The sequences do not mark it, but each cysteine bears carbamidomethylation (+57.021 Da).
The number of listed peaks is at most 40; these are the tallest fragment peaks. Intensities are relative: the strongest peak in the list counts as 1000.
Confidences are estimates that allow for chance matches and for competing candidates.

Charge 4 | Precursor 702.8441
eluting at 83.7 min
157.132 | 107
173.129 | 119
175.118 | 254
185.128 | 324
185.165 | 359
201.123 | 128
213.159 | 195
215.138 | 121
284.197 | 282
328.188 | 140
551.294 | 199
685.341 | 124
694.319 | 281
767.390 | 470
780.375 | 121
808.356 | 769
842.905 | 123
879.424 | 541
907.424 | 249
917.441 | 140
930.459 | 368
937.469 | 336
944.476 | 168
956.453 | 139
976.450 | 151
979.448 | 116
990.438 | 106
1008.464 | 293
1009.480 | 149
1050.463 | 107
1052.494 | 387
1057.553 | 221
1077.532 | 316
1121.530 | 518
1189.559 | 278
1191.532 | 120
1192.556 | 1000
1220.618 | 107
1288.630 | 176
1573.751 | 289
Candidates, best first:
#1 RGETSYGGVSLQDGIVHDGLTDVYNR | fairly confident
Precursor error: -0.1 ppm
Bonds covered: 10 of 25
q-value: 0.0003
Observed mass: 2807.347 Da
Order not shown by the fragments: R1-Y6, S10-Q12, D13-I15, G19-D22, V23-N25
Assigned peaks:
mz,ion
175.118,y1
551.294,y4
694.319,b6
808.356,b8
842.905,y15-NH3²⁺
907.424,b9
937.469,y8
956.453,b19-NH3²⁺
976.450,b10-H2O
1052.494,y9
1189.559,y10
1288.630,y11
1573.751,y14
Likely co-fragmented peptide: IAVLENM[+15.9949]LETQK/2 at m/z 702.87, with b2 185.128, b3 284.197, y7 879.424, y8 1008.464, y10 1220.618

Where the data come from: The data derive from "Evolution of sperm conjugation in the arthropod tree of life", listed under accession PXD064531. Enzyme used for proteolysis: trypsin. Instrument of acquisition: Orbitrap Fusion Lumos.